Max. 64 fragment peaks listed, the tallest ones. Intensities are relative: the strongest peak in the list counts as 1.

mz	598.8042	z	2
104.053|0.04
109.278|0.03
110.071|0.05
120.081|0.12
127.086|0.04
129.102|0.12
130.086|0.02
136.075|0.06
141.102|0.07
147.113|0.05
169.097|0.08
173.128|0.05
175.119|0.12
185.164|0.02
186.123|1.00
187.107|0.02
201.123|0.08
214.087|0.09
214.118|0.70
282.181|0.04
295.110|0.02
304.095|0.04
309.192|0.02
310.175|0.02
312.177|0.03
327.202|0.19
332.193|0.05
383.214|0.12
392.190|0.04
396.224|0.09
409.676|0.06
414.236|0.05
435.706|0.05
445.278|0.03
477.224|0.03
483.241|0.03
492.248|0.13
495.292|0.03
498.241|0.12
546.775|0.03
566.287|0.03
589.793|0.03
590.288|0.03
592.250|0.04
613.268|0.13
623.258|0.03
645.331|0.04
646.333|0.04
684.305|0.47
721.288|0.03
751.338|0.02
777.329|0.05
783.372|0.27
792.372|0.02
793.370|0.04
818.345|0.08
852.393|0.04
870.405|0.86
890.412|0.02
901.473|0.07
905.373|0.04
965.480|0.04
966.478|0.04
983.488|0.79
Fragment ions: 175.119 [y1], 312.177 [y2], 383.214 [y3], 498.241 [y4], 613.268 [y5], 684.305 [y6], 783.372 [y7], 392.190 [y7++], 870.405 [y8], 435.706 [y8++], 983.488 [y9], 492.248 [y9++], 214.118 [b2], 327.202 [b3], 414.236 [b4], 852.393 [y8-H2O], 965.480 [y9-H2O], 483.241 [y9-H2O++], 309.192 [b3-H2O], 310.175 [b3-NH3], 396.224 [b4-H2O], 495.292 [b5-H2O], 186.123 [a2], 589.793 [precursor-H2O++], 590.288 [precursor-NH3++], 169.097 [SV-H2O internal], 173.128 [LS-CO internal], 187.107 [SV internal], 201.123 [LS internal], 110.071 [Imm-H], 966.478 [y9-H2O M+1]
Likeliest peptide: NVLSVADDAHR (0.99)
Modifications: none
Explained intensity: 79%
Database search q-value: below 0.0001

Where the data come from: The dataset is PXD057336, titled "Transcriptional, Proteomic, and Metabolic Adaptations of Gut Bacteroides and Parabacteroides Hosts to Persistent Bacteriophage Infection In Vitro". The protease used was trypsin. How were the spectra acquired? On Orbitrap Exploris 480, using HCD.